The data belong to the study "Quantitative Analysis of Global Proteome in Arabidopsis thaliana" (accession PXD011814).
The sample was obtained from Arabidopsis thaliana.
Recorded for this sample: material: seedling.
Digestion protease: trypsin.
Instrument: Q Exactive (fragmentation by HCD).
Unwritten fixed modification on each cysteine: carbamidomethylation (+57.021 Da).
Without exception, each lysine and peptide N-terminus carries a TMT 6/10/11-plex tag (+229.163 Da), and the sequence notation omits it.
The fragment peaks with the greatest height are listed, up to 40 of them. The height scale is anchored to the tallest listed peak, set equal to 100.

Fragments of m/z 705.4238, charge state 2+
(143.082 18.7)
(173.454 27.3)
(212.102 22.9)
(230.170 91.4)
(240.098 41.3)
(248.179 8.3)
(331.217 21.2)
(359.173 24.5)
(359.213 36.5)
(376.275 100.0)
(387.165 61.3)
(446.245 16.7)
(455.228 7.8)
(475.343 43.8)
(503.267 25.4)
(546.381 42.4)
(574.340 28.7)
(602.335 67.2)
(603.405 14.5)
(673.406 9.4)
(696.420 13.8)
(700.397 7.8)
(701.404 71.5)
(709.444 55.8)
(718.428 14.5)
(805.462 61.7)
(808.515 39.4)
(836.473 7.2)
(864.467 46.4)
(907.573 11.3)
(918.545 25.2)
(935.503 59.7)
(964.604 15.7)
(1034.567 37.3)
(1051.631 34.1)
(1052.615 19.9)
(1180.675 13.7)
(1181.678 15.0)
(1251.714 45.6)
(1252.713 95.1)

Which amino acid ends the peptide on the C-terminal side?
Lysine, written K.

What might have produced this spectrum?
ESGVVYAVK (almost certain)

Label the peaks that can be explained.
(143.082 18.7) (?)
(173.454 27.3) (?)
(212.102 22.9) (?)
(230.170 91.4) (whole tag)
(240.098 41.3) (?)
(248.179 8.3) (?)
(331.217 21.2) (a1)
(359.173 24.5) (?)
(359.213 36.5) (b1)
(376.275 100.0) (y1)
(387.165 61.3) (?)
(446.245 16.7) (b2)
(455.228 7.8) (?)
(475.343 43.8) (y2)
(503.267 25.4) (b3)
(546.381 42.4) (y3)
(574.340 28.7) (a4)
(602.335 67.2) (b4)
(603.405 14.5) (?)
(673.406 9.4) (a5)
(696.420 13.8) (precursor-H2O 2+)
(700.397 7.8) (?)
(701.404 71.5) (b5)
(709.444 55.8) (y4)
(718.428 14.5) (?)
(805.462 61.7) (?)
(808.515 39.4) (y5)
(836.473 7.2) (a6)
(864.467 46.4) (b6)
(907.573 11.3) (y6)
(918.545 25.2) (?)
(935.503 59.7) (b7)
(964.604 15.7) (y7)
(1034.567 37.3) (b8)
(1051.631 34.1) (y8)
(1052.615 19.9) (?)
(1180.675 13.7) (?)
(1181.678 15.0) (?)
(1251.714 45.6) (?)
(1252.713 95.1) (?)

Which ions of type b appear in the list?
b1, b2, b3, b4, b5, b6, b7 and b8.

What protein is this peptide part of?
Dihydroorotase, mitochondrial (PYR4, O04904), residues 122 to 130.

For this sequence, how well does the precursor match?
The computed m/z is 705.4239; the error is therefore -0.1 ppm.